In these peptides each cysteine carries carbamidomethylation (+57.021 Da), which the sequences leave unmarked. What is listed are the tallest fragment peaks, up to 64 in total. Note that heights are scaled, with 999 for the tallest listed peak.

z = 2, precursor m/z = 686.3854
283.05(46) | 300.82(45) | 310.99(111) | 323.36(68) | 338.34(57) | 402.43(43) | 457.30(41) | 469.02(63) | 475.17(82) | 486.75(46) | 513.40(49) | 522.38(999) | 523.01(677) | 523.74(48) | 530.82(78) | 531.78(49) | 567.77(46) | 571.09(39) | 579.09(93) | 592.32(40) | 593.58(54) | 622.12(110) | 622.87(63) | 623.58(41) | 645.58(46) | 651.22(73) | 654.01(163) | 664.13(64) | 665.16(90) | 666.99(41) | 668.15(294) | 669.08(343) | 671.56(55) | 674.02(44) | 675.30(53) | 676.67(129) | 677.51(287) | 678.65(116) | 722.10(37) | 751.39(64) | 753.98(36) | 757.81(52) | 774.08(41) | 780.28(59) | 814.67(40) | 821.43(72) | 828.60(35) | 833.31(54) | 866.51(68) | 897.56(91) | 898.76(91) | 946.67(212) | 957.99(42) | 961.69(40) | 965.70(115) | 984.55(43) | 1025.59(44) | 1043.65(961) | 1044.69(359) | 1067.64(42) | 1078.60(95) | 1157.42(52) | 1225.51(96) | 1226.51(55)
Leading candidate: GASLPPKEANLFK
Posterior probability: 0.99
Next best: none
Modified residues: none; Molecular formula: C63H102N16O18; Error: +0.3 ppm; Matched intensity: 45%; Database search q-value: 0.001; Species: Arabidopsis thaliana; Neutral mass: 1370.756 Da
Explained peaks:
283.05(46) ? | 300.82(45) ? | 310.99(111) b4-H2O | 323.36(68) ? | 338.34(57) ? | 402.43(43) ? | 457.30(41) ? | 469.02(63) ? | 475.17(82) ? | 486.75(46) ? | 513.40(49) ? | 522.38(999) y9++ | 523.01(677) ? | 523.74(48) ? | 530.82(78) ? | 531.78(49) ? | 567.77(46) ? | 571.09(39) ? | 579.09(93) y10++ | 592.32(40) y5 | 593.58(54) ? | 622.12(110) ? | 622.87(63) ? | 623.58(41) ? | 645.58(46) ? | 651.22(73) ? | 654.01(163) ? | 664.13(64) ? | 665.16(90) ? | 666.99(41) ? | 668.15(294) ? | 669.08(343) ? | 671.56(55) ? | 674.02(44) ? | 675.30(53) ? | 676.67(129) ? | 677.51(287) prec-H2O++ | 678.65(116) ? | 722.10(37) ? | 751.39(64) ? | 753.98(36) ? | 757.81(52) ? | 774.08(41) ? | 780.28(59) ? | 814.67(40) ? | 821.43(72) ? | 828.60(35) ? | 833.31(54) ? | 866.51(68) ? | 897.56(91) ? | 898.76(91) ? | 946.67(212) y8 | 957.99(42) ? | 961.69(40) ? | 965.70(115) b10 | 984.55(43) ? | 1025.59(44) y9-H2O | 1043.65(961) y9 | 1044.69(359) y9 isotope | 1067.64(42) ? | 1078.60(95) b11 | 1157.42(52) ? | 1225.51(96) b12 | 1226.51(55) b12 isotope

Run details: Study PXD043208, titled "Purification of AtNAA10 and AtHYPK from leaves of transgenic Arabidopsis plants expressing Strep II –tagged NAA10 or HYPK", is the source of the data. Sample organism: Arabidopsis thaliana. The sample: material: leaf; time: 6 weeks after germination; medium: soil, short-day; extract: Strep-Tactin XT affinity pull-down eluate. For digestion, trypsin was used. How were the spectra acquired? On Q Exactive HF, using CID. Fragment m/z values are accurate only to about 0.5.